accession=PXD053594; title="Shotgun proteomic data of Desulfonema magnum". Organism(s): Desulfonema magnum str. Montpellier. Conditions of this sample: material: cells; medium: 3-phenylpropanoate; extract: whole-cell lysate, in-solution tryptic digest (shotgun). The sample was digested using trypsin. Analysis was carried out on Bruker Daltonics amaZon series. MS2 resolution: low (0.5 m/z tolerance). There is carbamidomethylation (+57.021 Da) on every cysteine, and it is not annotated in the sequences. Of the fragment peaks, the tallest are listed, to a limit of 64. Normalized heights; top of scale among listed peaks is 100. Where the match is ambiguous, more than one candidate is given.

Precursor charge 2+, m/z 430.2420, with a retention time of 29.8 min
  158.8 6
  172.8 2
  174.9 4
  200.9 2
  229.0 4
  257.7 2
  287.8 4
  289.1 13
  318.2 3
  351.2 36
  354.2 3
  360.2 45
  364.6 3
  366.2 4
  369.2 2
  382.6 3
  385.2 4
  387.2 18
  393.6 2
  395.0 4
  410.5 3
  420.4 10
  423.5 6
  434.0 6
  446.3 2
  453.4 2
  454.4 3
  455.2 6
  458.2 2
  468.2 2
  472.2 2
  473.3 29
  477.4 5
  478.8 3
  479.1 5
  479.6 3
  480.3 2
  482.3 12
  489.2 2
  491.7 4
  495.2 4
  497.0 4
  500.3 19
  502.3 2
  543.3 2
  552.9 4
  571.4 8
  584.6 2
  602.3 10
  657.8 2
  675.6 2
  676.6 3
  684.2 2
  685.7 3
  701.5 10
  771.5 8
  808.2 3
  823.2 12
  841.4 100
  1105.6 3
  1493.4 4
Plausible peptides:
  ASVELANR [0.99]
Elemental formula: C35H62N12O13
Mass error: +15.7 ppm
Matched intensity: 44%
Source protein: 4Fe-4S dicluster domain-containing protein (dnm_036620, A0A975GP77)
Protein positions: 313-320
Order not shown by the fragments: A1-S2, N7-R8
Fragment ions:
  289.1 y2
  360.2 y3
  473.3 y4
  602.3 y5
  701.5 y6
  351.2 y6++
  387.2 b4
  500.3 b5
  571.4 b6
  771.5 y7-NH3
  369.2 b4-H2O
  482.3 b5-H2O
  543.3 a6